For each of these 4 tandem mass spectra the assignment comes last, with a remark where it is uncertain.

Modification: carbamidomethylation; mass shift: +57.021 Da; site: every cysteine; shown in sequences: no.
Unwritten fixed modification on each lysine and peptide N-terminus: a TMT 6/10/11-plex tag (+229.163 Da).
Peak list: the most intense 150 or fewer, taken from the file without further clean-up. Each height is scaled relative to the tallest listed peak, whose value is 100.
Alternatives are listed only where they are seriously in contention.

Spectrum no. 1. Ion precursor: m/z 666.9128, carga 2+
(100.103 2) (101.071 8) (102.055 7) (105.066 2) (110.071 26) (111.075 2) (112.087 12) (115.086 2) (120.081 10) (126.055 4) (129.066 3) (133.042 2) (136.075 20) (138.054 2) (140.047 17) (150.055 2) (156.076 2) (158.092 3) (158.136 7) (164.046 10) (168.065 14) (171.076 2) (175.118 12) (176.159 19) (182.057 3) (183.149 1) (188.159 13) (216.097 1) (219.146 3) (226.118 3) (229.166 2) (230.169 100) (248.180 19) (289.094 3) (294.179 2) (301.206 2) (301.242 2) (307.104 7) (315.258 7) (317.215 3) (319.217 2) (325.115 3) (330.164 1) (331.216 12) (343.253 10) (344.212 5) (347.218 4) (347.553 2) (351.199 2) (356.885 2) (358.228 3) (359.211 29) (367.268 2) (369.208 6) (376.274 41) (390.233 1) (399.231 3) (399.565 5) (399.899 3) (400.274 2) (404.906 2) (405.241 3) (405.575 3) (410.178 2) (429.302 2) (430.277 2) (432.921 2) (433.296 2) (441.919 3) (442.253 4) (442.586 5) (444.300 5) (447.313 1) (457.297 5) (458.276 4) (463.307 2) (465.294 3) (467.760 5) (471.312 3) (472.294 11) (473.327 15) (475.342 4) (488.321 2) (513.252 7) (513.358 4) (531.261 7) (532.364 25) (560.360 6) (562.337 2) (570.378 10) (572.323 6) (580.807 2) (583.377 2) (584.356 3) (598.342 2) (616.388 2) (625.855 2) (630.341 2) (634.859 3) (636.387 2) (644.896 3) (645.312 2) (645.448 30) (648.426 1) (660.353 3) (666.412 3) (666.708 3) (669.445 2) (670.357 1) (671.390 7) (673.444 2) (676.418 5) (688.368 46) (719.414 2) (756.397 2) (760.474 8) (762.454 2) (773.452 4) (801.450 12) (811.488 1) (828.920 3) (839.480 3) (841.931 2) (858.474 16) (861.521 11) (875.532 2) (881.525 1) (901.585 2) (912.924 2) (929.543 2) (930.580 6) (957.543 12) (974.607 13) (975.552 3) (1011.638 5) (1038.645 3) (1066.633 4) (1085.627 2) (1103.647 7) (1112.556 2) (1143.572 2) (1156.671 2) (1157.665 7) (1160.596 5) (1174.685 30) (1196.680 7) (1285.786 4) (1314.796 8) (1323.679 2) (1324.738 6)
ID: not identified
Precursor neutral mass: 1331.811 Da

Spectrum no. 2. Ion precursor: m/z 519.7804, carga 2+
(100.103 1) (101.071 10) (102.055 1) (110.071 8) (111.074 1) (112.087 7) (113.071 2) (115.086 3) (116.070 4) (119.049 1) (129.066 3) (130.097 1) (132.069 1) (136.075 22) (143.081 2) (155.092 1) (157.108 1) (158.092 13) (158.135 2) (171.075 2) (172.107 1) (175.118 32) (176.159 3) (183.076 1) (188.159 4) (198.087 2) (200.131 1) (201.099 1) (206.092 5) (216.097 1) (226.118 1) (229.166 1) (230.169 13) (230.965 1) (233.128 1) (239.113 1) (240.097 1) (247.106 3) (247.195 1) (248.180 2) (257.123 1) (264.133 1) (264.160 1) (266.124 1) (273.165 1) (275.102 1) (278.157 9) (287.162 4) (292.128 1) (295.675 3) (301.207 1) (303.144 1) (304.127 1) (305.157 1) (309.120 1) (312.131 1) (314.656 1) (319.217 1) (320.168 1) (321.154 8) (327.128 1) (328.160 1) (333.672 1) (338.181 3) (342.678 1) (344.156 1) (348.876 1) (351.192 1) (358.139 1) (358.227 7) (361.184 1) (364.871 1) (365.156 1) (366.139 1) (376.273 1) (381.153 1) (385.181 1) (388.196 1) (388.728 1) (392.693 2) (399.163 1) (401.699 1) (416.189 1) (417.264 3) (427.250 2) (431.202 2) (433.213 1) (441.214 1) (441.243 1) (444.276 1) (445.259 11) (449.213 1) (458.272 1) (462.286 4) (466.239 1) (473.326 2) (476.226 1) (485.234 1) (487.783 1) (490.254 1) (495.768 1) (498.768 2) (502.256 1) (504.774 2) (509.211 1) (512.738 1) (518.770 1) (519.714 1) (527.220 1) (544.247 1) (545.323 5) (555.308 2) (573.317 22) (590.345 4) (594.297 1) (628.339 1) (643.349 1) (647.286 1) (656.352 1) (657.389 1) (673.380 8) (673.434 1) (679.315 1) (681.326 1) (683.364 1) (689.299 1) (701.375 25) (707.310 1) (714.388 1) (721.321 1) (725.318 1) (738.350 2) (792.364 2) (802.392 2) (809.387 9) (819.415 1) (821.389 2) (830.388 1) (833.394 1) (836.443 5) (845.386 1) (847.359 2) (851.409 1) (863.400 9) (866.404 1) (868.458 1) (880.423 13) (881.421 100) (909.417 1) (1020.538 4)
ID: no peptide assigned
Precursor neutral mass: 1037.546 Da

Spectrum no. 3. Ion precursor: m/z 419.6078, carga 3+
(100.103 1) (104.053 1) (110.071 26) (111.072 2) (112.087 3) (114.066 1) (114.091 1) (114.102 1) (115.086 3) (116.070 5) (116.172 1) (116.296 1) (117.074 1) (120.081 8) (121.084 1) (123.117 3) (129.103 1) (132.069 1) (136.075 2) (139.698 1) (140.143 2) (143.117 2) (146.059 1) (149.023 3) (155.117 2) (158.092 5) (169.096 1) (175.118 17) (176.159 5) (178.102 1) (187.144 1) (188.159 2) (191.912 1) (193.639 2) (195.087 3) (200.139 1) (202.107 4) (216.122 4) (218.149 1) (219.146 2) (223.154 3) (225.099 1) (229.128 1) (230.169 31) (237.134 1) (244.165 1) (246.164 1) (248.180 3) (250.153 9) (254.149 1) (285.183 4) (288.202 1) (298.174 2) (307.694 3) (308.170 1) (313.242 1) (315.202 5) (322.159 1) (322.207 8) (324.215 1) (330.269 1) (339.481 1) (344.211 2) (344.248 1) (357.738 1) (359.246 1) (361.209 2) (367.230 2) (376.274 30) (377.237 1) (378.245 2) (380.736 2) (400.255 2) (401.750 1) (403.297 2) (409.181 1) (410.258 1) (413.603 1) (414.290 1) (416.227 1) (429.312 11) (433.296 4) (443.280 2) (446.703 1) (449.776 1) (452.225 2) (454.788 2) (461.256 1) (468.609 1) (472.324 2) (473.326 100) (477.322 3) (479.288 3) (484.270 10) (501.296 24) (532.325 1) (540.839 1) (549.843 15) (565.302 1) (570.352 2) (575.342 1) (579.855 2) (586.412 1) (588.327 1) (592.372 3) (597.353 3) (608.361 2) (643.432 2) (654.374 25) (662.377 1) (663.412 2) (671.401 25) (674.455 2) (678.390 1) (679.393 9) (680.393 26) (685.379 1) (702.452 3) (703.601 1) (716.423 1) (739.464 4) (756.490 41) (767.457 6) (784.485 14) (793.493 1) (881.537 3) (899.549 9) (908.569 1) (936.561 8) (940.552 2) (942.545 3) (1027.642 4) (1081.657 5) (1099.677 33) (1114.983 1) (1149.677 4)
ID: RDLGLPK [90%]
Theoretical neutral mass: 1255.8018 Da | Bond coverage: 6 of 6 | Precursor neutral mass: 1255.802 Da | Stretches of unproven order: none
Assigned peaks:
- y1, 376.274
- y2, 473.326
- y3, 586.412
- y4, 643.432
- b1²⁺, 193.639
- b2, 501.296
- b3²⁺, 307.694
- b4, 671.401
- b5, 784.485
- b6, 881.537
- y1-NH3, 359.246
- b2-NH3, 484.270
- b3-NH3, 597.353
- b4-NH3, 654.374
- b5-NH3, 767.457
- a5, 756.490
- prec-H2O³⁺, 413.603
- R-NH3 immonium, 112.087
- cleaved tag, 230.169

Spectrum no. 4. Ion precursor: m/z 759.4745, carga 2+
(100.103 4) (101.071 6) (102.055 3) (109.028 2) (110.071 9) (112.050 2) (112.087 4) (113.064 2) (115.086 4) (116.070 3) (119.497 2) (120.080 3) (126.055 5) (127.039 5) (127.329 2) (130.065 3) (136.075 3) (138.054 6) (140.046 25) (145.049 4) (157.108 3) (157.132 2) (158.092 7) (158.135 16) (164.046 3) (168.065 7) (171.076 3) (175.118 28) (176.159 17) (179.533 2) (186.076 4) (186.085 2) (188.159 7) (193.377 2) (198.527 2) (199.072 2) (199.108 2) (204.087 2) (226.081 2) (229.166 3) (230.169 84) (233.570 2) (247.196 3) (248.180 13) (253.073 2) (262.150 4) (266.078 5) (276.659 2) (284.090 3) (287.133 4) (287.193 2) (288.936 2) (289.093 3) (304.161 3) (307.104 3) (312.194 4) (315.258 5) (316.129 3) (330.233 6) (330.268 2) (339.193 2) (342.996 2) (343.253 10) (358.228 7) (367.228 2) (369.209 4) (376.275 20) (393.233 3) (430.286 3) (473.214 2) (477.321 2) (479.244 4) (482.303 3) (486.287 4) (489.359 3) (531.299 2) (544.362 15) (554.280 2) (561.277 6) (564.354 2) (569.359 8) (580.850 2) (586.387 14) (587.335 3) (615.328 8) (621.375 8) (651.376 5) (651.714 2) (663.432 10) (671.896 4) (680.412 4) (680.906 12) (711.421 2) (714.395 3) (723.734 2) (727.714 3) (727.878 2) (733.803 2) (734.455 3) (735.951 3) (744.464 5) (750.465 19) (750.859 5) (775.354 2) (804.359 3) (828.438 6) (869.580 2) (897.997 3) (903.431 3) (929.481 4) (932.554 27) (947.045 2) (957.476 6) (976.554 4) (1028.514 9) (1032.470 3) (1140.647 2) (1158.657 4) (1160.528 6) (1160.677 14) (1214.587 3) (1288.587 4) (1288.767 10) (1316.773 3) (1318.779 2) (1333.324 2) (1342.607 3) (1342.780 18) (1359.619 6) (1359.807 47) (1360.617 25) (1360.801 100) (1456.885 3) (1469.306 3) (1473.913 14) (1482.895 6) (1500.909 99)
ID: unknown
Precursor neutral mass: 1516.934 Da

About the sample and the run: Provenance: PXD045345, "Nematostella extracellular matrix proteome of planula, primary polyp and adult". Biological source: Nematostella vectensis. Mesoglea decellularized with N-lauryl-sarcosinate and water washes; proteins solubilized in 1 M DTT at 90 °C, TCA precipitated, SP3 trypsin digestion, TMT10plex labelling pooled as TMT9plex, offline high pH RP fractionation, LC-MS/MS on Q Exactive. Conditions of this sample: material: decellularized mesoglea (extracellular matrix). Digestion protease: trypsin. The spectra were recorded on Q Exactive.